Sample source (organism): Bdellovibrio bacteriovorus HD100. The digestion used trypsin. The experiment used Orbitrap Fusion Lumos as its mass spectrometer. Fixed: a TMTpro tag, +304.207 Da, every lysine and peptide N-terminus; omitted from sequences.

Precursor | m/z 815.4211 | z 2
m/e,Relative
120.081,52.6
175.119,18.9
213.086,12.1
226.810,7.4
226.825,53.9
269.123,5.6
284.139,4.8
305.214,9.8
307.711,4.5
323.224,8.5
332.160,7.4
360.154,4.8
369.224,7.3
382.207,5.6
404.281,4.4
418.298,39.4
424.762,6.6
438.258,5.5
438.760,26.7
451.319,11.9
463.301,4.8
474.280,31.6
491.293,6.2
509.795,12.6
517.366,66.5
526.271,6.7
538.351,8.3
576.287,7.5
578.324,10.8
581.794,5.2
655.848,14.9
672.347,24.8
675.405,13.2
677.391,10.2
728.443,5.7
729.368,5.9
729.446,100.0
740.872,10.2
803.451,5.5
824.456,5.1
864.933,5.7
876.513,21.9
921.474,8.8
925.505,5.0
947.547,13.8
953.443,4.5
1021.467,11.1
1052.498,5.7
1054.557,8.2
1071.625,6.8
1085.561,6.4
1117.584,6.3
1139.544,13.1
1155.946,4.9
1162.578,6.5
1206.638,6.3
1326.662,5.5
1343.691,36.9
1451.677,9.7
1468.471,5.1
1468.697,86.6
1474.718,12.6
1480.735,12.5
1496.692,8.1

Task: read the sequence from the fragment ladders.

The precursor at m/z 815.4211 with charge 2+ has a neutral mass of 1628.828 Da.

y series, reading in from the C-terminus, initial value water plus a proton (19.018):
y1 175.119: +156.101 = R
y? 576.287: +401.168 = a gap that this step does not resolve
y? 953.443: +377.156 = a gap that this step does not resolve
y? 1139.544: +186.101 = tentatively S + V, order unknown
Last y ion to whole peptide (MH+): 490.29 = W with the terminal +304.21

For the b series, read from the N-terminus and start from a proton (1.007):
b1 491.293: +490.286 = W with the terminal +304.21
b2 578.324: +87.031 = S
b3 677.391: +99.067 = V
b4 824.456: +147.065 = F
b5 925.505: +101.049 = T
b6 1054.557: +129.052 = E

So far the sequence reads WSVFTE[401.168]R, with masses in place of the unread parts.

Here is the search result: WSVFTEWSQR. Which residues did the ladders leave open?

401.168 Da is WSQ, whose residues add up to 401.170.
Its calculated mass is 1628.827 Da, and the precursor gives 1628.828.

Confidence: 0.99
Fragment annotation:
175.119	y1
576.287	y4
953.443	y7
1139.544	y9
491.293	b1
578.324	b2
677.391	b3
824.456	b4
925.505	b5
1054.557	b6
463.301	a1
120.081	imm F
305.214	tag ion
Another precursor seems to contribute: LEQQMNNVLPWLHSK/3 at m/z 815.79, with y1 451.319, y2 538.351, y3 675.405, b4 803.451, y6 1071.625, b7 1162.578